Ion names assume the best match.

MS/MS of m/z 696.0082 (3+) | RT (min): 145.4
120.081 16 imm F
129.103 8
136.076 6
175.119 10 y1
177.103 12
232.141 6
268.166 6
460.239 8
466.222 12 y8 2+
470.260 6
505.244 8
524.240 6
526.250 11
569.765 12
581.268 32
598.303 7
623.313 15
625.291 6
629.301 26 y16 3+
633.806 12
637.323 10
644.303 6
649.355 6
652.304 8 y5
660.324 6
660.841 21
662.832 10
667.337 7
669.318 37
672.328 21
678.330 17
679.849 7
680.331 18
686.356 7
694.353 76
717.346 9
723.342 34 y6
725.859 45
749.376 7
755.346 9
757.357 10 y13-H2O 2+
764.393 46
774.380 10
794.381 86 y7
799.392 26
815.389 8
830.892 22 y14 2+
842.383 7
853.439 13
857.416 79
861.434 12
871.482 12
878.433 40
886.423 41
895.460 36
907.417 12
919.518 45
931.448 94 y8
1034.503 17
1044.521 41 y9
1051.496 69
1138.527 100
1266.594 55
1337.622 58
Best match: LSPQEQMDLLHAANFSER
ID confidence: strong
Alternative assignments: -
Elemental formula: C89H140N26O30S
Calculated monoisotopic mass: 2084.9949 Da
Mass error: +3.8 ppm
From protein: Protein phosphatase 2B regulatory subunit (BN1205_034400, A0A0F7UWK0)
Location: 8-25
Organism: Toxoplasma gondii
Order not fixed by the main ion series: L1-S2, P3-Q4, E5-L9, N14-E17

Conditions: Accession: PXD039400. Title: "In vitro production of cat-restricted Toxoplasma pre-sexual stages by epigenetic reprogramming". Species in the dataset: Homo sapiens and Toxoplasma gondii RH. Experimental condition: strain: RH AP2XII-1 mAID / AP2XI-2 mAID; material: infected human foreskin fibroblast cells; genotype: AP2XII-1 and AP2XI-2 conditional double knockdown (auxin-inducible degron); treatment: indole-3-acetic acid (AP2 depletion); time: 48 h; medium: DMEM with 10% fetal bovine serum. Protein digestion was performed with trypsin. Instrument for these spectra: Q Exactive HF.